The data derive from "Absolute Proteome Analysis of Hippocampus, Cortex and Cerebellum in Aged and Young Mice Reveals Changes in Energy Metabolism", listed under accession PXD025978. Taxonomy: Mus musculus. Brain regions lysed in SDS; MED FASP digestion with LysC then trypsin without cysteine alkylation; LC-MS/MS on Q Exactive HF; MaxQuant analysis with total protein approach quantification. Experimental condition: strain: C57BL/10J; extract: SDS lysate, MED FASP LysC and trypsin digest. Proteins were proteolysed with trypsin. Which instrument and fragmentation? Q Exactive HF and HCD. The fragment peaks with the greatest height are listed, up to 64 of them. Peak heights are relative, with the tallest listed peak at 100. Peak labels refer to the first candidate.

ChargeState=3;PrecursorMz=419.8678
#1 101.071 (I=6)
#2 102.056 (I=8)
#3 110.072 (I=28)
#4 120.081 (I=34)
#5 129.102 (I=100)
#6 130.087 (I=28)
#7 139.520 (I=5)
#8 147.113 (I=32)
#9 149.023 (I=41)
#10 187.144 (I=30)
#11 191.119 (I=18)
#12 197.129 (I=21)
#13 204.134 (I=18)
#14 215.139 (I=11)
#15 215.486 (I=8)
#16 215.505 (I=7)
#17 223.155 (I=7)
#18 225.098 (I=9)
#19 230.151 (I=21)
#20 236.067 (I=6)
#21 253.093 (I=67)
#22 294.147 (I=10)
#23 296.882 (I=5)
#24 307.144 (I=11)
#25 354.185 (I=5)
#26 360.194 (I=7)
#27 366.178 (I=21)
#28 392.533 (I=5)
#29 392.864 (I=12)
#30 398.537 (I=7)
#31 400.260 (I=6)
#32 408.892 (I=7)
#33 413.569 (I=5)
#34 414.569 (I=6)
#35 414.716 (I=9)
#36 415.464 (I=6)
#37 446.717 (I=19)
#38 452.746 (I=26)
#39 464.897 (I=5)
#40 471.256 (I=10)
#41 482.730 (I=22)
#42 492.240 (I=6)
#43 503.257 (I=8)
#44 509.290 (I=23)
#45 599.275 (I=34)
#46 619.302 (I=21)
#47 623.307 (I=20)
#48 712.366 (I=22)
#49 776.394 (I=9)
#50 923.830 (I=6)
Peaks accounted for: E immonium = 102.056 | H immonium = 110.072 | y1-H2O = 129.102 | y1-NH3 = 130.087 | y1 = 147.113 | a2 = 225.098 | y2-CH4SO = 230.151 | b2 = 253.093 | y2 = 294.147 | b3 = 366.178 | precursor-CH4SO 3+ = 398.537 | y7-CH4SO 2+ = 414.716 | y7 2+ = 446.717 | y8-CH4SO 2+ = 471.256 | b8 2+ = 482.730 | y8 2+ = 503.257
Top candidate: DHIPRETDM[Oxidation]K
Conf.: strong
Other contenders: n/a
Mods: oxidation on M9; Elemental formula: C51H84N16O19S; Error: -0.3 ppm; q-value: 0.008; Source protein: Nck-associated protein 1 (Nckap1, P28660); Residues: 944-953; Measured neutral mass: 1256.582 Da; Order not shown by the fragments: D1-H2, P4-D8